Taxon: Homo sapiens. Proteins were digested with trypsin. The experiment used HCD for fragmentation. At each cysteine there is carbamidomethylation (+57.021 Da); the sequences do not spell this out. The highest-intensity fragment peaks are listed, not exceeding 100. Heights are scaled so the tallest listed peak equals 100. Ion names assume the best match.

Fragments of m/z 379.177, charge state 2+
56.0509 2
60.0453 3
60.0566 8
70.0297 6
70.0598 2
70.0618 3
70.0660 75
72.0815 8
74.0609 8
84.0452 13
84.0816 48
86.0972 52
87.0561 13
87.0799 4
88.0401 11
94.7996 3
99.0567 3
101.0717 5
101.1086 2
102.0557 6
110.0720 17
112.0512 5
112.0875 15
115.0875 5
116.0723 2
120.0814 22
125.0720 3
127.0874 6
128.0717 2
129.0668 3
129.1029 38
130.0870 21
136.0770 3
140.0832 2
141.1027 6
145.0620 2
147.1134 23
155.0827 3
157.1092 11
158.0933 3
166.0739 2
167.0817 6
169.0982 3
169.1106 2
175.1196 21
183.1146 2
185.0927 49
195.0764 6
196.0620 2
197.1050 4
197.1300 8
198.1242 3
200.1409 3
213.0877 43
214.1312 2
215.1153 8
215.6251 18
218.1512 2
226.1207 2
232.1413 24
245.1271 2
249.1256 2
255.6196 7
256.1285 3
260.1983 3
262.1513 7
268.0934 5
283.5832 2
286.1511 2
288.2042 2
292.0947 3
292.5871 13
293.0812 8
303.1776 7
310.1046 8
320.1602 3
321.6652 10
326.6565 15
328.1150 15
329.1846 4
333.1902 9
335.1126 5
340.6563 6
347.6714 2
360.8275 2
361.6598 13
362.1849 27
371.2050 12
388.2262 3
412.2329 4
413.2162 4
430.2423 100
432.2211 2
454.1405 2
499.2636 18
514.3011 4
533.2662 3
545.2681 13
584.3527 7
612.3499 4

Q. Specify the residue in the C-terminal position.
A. R (arginine).

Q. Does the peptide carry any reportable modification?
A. No reportable modification.

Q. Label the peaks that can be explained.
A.
* 60.0453 = immonium S
* 70.0660 = immonium P
* 88.0401 = a1
* 112.0875 = immonium R-17
* 157.1092 = y1-18
* 158.0933 = y1-17
* 175.1196 = y1
* 185.0927 = a2
* 195.0764 = b2-18
* 213.0877 = b2
* 215.6251 = y4(2+)
* 245.1271 = y2-17
* 256.1285 = int. PAS
* 262.1513 = y2
* 310.1046 = b3-18
* 321.6652 = y6(2+)
* 328.1150 = b3
* 333.1902 = y3
* 412.2329 = y4-18
* 413.2162 = y4-17
* 430.2423 = y4
* 545.2681 = y5

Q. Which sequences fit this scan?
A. DPDPASR
How sure: 0.99

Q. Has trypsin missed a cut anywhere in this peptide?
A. None present.

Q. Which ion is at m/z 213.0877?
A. The ion b2 accounts for m/z 213.0877: the first 2 residues (DP), charge 1+.

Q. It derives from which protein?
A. Neutrophil elastase (ELANE, P08246), residues 259 to 265.